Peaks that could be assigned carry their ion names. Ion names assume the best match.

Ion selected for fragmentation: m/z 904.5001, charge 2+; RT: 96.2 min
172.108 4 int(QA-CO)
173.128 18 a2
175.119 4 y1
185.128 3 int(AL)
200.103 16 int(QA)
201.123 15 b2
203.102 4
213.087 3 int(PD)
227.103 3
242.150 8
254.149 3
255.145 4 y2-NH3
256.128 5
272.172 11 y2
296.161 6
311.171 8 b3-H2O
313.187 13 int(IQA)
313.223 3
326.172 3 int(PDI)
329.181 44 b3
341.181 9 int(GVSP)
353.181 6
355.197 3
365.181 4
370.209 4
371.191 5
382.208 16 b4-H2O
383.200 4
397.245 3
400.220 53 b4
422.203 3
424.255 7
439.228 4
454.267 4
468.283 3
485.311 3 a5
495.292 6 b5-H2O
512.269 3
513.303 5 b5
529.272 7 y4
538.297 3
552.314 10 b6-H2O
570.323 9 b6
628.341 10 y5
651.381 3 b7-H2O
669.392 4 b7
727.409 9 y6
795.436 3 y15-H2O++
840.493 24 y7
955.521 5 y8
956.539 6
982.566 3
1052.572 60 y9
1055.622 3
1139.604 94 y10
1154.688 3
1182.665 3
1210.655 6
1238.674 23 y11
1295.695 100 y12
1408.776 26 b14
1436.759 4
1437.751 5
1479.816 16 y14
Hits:
1. SIQALGVSPDIVVEQPR (confident)
Modifications: none
Chemical formula: C79H134N22O26
Neutral mass: 1806.986 Da
Probably co-isolated: AAVQEGVVVGGGVALVQAGK, 2+, precursor 905.02. Ions: b3 242.150, b4 370.209, y12 1055.622, y13 1154.688

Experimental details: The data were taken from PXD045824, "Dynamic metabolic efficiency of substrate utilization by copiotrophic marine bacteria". Organisms in this study: Alteromonas macleodii and Ruegeria pomeroyi DSS-3. Sample conditions: strain: DSS-3; material: cells; medium: glucose + acetate. The protease used was trypsin. The mass spectrometer used for acquisition was Orbitrap Fusion.